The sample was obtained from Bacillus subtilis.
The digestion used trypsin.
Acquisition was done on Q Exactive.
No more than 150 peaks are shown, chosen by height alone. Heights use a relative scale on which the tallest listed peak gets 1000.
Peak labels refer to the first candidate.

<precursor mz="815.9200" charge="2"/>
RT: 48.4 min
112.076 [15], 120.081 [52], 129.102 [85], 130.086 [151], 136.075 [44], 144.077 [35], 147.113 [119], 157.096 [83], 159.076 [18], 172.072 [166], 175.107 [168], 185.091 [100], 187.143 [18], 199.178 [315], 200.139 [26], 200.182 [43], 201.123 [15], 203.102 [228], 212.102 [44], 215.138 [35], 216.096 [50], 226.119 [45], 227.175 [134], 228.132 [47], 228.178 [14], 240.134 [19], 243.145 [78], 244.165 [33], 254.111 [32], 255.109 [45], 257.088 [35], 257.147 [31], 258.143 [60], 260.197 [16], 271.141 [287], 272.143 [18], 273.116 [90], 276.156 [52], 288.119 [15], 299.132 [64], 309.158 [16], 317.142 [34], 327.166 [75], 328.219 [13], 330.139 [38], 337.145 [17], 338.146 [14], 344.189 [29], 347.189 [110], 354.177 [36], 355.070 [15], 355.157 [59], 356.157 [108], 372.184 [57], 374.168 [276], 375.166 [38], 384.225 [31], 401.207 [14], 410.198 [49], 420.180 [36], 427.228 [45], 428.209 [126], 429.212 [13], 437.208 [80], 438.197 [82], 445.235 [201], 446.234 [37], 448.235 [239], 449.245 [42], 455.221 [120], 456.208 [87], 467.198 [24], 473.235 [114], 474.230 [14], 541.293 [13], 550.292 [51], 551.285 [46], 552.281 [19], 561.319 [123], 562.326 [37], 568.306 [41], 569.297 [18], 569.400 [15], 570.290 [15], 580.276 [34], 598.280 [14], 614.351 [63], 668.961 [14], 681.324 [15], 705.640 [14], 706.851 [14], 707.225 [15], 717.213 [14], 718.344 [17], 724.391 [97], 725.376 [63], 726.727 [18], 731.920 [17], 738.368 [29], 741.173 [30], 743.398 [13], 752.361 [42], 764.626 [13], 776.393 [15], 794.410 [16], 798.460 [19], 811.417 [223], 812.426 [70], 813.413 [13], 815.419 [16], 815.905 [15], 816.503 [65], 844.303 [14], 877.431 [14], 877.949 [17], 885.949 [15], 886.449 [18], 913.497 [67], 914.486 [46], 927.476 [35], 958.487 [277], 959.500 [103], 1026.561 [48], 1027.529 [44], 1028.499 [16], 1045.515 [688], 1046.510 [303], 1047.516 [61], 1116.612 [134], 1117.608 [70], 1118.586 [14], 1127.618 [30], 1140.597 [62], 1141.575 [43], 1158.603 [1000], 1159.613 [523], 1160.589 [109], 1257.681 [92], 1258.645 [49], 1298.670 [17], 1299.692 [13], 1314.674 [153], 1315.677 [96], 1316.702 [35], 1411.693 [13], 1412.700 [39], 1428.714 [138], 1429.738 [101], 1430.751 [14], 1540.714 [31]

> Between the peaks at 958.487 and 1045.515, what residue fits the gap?
The residue mass of serine (S) is 87.032, which matches the gap of 87.028.

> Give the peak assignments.
120.08 immonium F, 129.10 y1-18, 130.09 y1-17, 136.08 immonium Y, 144.08 int(NG-28), 147.11 y1, 157.10 int(GV), 172.07 int(NG), 175.11 a2, 185.09 b2-18, 187.14 int(LT-28), 201.12 int(LS), 203.10 b2, 215.14 int(LT), 216.10 int(TN), 255.11 int(TNG-18), 258.14 y2-18, 271.14 int(NGV), 272.14 int(NGV) iso1, 273.12 int(TNG), 276.16 y2, 299.13 b3-18, 317.14 b3, 347.19 y3, 356.16 b4-18, 372.18 int(TNGV), 374.17 b4, 384.23 int(NGVL), 448.24 y4, 455.22 b5-18, 456.21 b5-17, 473.24 b5, 561.32 y5, 562.33 y5 iso1, 568.31 b6-18, 569.30 b6-17, 724.39 y6, 811.42 y7, 812.43 y7 iso1, 958.49 y8, 1027.53 y9-18, 1028.50 y9-17, 1045.52 y9, 1046.51 y9 iso1, 1047.52 y9 iso2, 1140.60 y10-18, 1141.58 y10-17, 1158.60 y10, 1159.61 y10 iso1, 1257.68 y11, 1314.67 y12, 1315.68 y12 iso1, 1411.69 y13-17, 1428.71 y13

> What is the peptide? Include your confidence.
  TTNGVLSFSYLTAEK [almost certain, 99%]

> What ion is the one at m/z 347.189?
It is y3 at m/z 347.189: the last 3 residues (AEK), charge 1+.

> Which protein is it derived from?
Uncharacterized protein YvlB (yvlB, O34628), residues 211 to 225.

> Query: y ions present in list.
y1, y2, y3, y4, y5, y6, y7, y8, y9, y10, y11, y12 and y13.